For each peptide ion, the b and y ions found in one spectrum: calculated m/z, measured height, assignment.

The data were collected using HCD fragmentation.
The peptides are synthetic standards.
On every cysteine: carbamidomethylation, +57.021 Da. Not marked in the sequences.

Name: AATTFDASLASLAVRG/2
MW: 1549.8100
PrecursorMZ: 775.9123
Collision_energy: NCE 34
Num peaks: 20
143.081 20 b(2)
232.140 13 y(2)
244.129 16 b(3)
331.209 10 y(3)
345.177 4 b(4)
402.246 23 y(4)
492.245 1 b(5)
515.330 14 y(5)
602.362 47 y(6)
607.272 3 b(6)
673.399 72 y(7)
678.309 1 b(7)
765.341 2 b(8)
786.483 41 y(8)
873.515 80 y(9)
944.552 68 y(10)
1059.579 100 y(11)
1206.648 59 y(12)
1307.695 20 y(13)
1408.743 4 y(14)

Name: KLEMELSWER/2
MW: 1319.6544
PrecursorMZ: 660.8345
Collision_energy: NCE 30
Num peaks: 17
175.119 15 y(1)
242.186 12 b(2)
304.162 3 y(2)
371.229 11 b(3)
490.241 6 y(3)
502.269 4 b(4)
577.273 19 y(4)
631.312 5 b(5)
690.357 26 y(5)
744.396 5 b(6)
819.400 26 y(6)
831.428 3 b(7)
950.440 48 y(7)
1017.507 2 b(8)
1079.483 100 y(8)
1146.550 3 b(9)
1192.567 63 y(9)

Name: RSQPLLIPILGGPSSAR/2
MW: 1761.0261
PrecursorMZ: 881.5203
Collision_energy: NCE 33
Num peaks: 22
175.119 57 y(1)
244.140 9 b(2)
246.156 3 y(2)
333.188 3 y(3)
372.199 22 b(3)
453.282 3 b(8)++
477.772 2 y(10)++
517.273 3 y(5)
574.294 4 y(6)
582.336 8 b(5)
631.316 12 y(7)
695.420 23 b(6)
744.400 8 y(8)
808.504 78 b(7)
954.537 100 y(10)
1067.621 22 y(11)
1131.725 21 b(10)
1180.705 13 y(12)
1390.842 37 y(14)
1518.900 6 y(15)
1587.922 10 b(16)
1605.932 16 y(16)

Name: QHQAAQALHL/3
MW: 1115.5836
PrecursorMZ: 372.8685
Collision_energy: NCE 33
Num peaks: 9
132.102 34 y(1)
233.114 5 b(4)++
266.125 44 b(2)
269.161 100 y(2)
382.245 17 y(3)
394.183 54 b(3)
453.282 17 y(4)
465.220 21 b(4)
536.258 5 b(5)

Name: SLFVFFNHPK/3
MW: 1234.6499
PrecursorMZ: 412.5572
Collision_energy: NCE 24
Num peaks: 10
201.123 28 b(2)
244.166 12 y(2)
348.192 8 b(3)
395.206 35 y(6)++
444.740 17 y(7)++
495.267 11 y(4)
518.274 46 y(8)++
642.336 37 y(5)
789.404 100 y(6)
888.473 11 y(7)

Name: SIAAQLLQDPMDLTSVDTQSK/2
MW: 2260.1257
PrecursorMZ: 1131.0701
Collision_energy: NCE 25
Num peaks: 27
201.123 5 b(2)
234.145 9 y(2)
272.160 12 b(3)
343.198 11 b(4)
362.203 4 y(3)
463.251 14 y(4)
471.256 18 b(5)
578.278 40 y(5)
584.340 39 b(6)
677.346 11 y(6)
697.424 22 b(7)
764.378 24 y(7)
825.483 14 b(8)
839.404 4 y(15)++
865.426 22 y(8)
895.946 4 y(16)++
940.510 36 b(9)
959.975 12 y(17)++
978.510 12 y(9)
1031.012 9 y(19)++
1093.537 10 y(10)
1321.630 100 y(12)
1436.657 67 y(13)
1497.762 6 b(14)
1564.716 44 y(14)
1677.800 33 y(15)
1790.884 11 y(16)

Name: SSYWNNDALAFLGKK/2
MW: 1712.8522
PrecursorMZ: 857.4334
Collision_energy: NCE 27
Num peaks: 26
147.113 11 y(1)
175.071 2 b(2)
275.208 5 y(2)
332.229 45 y(3)
338.135 25 b(3)
445.313 33 y(4)
524.214 18 b(4)
592.382 33 y(5)
595.830 12 y(11)++
638.257 7 b(5)
663.419 38 y(6)
688.870 80 y(12)++
752.300 6 b(6)
770.401 69 y(13)++
776.503 19 y(7)
813.917 16 y(14)++
847.540 40 y(8)
867.327 7 b(7)
938.364 2 b(8)
962.567 28 y(9)
1051.448 5 b(9)
1076.610 55 y(10)
1122.485 6 b(10)
1190.653 100 y(11)
1376.732 29 y(12)
1539.795 2 y(13)

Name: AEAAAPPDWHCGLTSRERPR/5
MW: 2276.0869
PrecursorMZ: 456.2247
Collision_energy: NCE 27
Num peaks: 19
175.119 3 y(1)
201.087 36 b(2)
272.124 14 b(3)
343.161 4 b(4)
357.212 2 y(5)++
414.198 3 b(5)
451.252 2 y(7)++
456.902 10 y(11)+++
518.928 14 y(12)+++
536.305 8 y(9)++
557.271 9 y(13)+++
589.622 91 y(14)+++
608.304 4 b(7)
621.973 100 y(15)+++
645.652 16 y(16)+++
684.849 6 y(11)++
777.889 7 y(12)++
835.402 4 y(13)++
883.929 15 y(14)++

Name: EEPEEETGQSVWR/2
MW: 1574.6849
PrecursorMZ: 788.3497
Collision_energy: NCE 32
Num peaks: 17
175.119 9 y(1)
259.092 12 b(2)
356.145 29 b(3)
361.198 15 y(2)
460.267 4 y(3)
485.188 17 b(4)
547.299 14 y(4)
614.230 1 b(5)
659.307 100 y(11)++
675.357 6 y(5)
732.379 33 y(6)
743.273 1 b(6)
833.426 43 y(7)
962.469 35 y(8)
1091.512 45 y(9)
1220.554 17 y(10)
1317.607 22 y(11)

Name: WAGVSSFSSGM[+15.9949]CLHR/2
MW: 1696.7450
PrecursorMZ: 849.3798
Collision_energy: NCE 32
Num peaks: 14
175.119 71 y(1)
258.124 44 b(2)
312.178 17 y(2)
315.145 99 b(3)
414.214 10 b(4)
599.261 12 y(10)++
642.777 14 y(11)++
720.822 32 y(13)++
756.340 34 y(14)++
876.381 38 y(7)
963.414 64 y(8)
1110.482 51 y(9)
1197.514 20 y(10)
1284.546 100 y(11)